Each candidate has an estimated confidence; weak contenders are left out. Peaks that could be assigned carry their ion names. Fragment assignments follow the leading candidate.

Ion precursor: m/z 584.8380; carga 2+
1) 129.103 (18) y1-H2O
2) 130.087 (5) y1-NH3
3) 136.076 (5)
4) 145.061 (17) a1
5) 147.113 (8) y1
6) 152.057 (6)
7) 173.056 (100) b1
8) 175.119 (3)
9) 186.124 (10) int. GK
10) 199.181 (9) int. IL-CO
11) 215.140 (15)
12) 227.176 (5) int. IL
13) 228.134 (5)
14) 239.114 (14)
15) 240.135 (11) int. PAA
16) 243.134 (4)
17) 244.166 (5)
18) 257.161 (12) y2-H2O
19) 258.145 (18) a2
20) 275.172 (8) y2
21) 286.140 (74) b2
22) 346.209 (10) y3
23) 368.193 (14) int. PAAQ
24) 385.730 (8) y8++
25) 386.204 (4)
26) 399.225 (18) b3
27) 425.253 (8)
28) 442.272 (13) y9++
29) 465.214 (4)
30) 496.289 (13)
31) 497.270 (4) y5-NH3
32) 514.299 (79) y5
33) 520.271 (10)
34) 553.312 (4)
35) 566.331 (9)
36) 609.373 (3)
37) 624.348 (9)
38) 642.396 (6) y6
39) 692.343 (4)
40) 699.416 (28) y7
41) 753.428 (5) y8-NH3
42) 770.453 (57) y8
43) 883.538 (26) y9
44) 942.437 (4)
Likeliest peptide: [Carbamyl]-EILAGKPAAQK (very high, 99%)
Modified residues: carbamylation on the N-terminus; Elemental formula: C51H89N15O16; Precursor mass error: +0.2 ppm; Bonds covered: 9 of 10; From protein: Syntaxin-10 (STX10, O60499); Taxon: Homo sapiens

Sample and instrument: Sample: Homo sapiens. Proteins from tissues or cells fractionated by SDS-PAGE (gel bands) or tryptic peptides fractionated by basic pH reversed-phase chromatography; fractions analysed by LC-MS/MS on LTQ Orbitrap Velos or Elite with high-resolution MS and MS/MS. Sample conditions: clinical group: histologically normal; time: adult; material: monocytes; extract: basic reversed-phase peptide fractionation; method: basic reversed-phase fractionation, LTQ Orbitrap Elite; fraction: 19. Proteins were proteolysed with trypsin. Fragmentation: HCD.